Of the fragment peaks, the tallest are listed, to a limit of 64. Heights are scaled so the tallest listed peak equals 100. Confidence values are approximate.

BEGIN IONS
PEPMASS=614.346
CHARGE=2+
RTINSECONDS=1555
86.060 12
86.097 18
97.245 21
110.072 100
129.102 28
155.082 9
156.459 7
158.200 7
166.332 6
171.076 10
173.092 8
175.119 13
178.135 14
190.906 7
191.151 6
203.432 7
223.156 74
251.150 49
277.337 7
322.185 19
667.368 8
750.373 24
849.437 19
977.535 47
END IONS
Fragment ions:
- 86.10: Imm-L/I
- 110.07: Imm-H
- 175.12: y1
- 223.16: a2
- 251.15: b2
- 322.19: y2
- 750.37: y6
- 849.44: y7
- 977.54: y8
Best hit: HLKVVAEEFR
Reliability: 99%
Formula: C56H90N16O15
Cleavages seen: 5 of 9
From protein: Apolipoprotein A-I (Apoa1, P04639)
Protein positions: 159-168
Neutral mass: 1226.677 Da

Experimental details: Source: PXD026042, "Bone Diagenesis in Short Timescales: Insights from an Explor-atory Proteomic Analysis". Taxon: Rattus rattus. Exploratory bottom-up proteomics of rat limb bones to see how post-mortem conditions affect bone protein decay over short forensic timescales. Whole carcasses and excised fleshed limbs were exposed on a plastic surface, and defleshed bones were buried in soil. Samples were retrieved at intervals over 28 weeks, with 0-week controls. Recorded for this sample: material: limb bone; extract: acid-insoluble guanidine hydrochloride extract. Digestion protease: trypsin. Instrument for these spectra: Q Exactive HF.